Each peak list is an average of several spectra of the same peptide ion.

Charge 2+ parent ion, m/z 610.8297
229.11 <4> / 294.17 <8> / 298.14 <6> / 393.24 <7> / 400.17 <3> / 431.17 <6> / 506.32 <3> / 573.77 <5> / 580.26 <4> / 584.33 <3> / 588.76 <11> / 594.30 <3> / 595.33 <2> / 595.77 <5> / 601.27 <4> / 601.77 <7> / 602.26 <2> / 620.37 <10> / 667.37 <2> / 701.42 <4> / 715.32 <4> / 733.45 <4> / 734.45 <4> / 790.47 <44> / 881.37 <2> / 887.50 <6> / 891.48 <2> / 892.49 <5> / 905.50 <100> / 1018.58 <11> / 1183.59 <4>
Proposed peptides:
  DSIDGINIVFK: very high
Formula: C55H89N13O18; Backbone bonds with an ion: 8 of 10; Residues whose order the peaks leave open: D1-S2, F10-K11
What each peak is: y(2) = 294.17, y(3) = 393.24, y(5) = 620.37, y(6) = 733.45, y(7) = 790.47, y(8) = 905.50, y(9) = 1018.58, b(4) = 431.17, b(6) = 601.27, b(7) = 715.32, b(3)-H2O = 298.14, internal-ID = 229.11, internal-DGIN = 400.17

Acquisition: The sample originates from Zea mays. Acquired with CID fragmentation.